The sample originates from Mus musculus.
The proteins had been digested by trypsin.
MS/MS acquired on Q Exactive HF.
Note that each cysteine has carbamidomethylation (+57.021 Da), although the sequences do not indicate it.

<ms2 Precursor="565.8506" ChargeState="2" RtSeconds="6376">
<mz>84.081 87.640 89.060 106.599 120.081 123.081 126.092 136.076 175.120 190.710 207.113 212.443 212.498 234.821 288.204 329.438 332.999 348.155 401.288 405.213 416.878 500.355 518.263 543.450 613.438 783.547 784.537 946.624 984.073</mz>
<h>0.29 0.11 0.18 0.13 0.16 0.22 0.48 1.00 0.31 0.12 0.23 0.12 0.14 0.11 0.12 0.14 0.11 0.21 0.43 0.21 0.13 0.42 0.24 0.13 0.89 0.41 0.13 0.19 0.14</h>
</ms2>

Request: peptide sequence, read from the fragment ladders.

The neutral mass of the precursor (m/z 565.8506, 2+) is 1129.687 Da.

From the C-terminus, the y series, with water plus one proton (19.018) as its origin:
y1 175.120: +156.102 = R
y2 288.204: +113.084 = L/I
y3 401.288: +113.084 = L/I
y4 500.355: +99.067 = V
y5 613.438: +113.083 = L/I
y 783.547: +170.109 = a gap, perhaps A + V, or G + L/I
Step from the last y ion to MH+: 347.15 = a gap, left open

b ions in order from the N-terminus, measured from a proton (1.007):
b 348.155: +347.148 = a gap, left open
b 518.263: +170.108 = a gap, perhaps A + V, or G + L/I

What the steps support is <gap 347.148><gap 170.108>LVLLR; they leave the rest open. Leu and Ile weigh the same, so both are written L.

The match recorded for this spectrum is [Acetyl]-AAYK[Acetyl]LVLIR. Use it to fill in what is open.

The gap of 347.148 is [Acetyl]-AAY, calculated 347.148.
The gap of 170.108 is K[Acetyl], calculated 170.106.
The peptide's calculated mass is 1129.686 Da.

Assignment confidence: very strong
Assigned peaks: 175.120 is y1, 288.204 is y2, 401.288 is y3, 500.355 is y4, 613.438 is y5, 783.547 is y6, 348.155 is b3, 518.263 is b4, 405.213 is int AYK[Acetyl], 126.092 is imm(K(ac)-NH3), 136.076 is imm(Y)